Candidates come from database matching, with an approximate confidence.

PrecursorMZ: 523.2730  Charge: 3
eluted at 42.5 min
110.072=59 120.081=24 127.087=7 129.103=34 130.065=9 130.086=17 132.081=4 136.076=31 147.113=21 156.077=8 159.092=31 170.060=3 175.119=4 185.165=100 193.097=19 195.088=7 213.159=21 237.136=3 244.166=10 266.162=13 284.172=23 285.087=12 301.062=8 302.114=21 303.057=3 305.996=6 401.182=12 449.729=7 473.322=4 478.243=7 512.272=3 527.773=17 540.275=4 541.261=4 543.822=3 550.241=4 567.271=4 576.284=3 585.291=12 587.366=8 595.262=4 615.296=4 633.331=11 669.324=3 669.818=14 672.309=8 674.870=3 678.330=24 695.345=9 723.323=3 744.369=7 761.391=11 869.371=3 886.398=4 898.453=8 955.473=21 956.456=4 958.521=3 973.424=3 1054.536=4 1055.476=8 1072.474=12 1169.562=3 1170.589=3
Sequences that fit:
  IVWDVGHQSYVHK (very strong, 99%)
Elemental formula: C73H106N20O19
Theoretical neutral mass: 1566.7943 Da
Matched intensity: 71%
Bonds covered: 9 of 12
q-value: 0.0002
Measured neutral mass: 1566.797 Da
Order not shown by the fragments: I1-V2, S9-V11
Fragment annotation:
110.072,imm(H)
129.103,y1-H2O
130.086,y1-NH3
136.076,imm(Y)
147.113,y1
159.092,imm(W)
185.165,a2
195.088,internal-GH
213.159,b2
237.136,internal-VH
266.162,y2-H2O
284.172,y2
302.114,internal-WD
401.182,internal-VWD
449.729,y7²⁺
478.243,y8²⁺
527.773,y9²⁺
576.284,y10-H2O²⁺
585.291,y10²⁺
633.331,y5
669.324,y11-H2O²⁺
669.818,y11-NH3²⁺
678.330,y11²⁺
744.369,y6-NH3
761.391,y6
898.453,y7
955.473,y8
1054.536,y9
1169.562,y10

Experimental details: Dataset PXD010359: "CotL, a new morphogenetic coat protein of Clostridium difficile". The sample is from Clostridioides difficile 630. Conditions of this sample: strain: 630; material: spores; extract: total spore proteins, urea 8 M. Proteolysis: trypsin. Instrument = Q Exactive HF; fragmentation = HCD.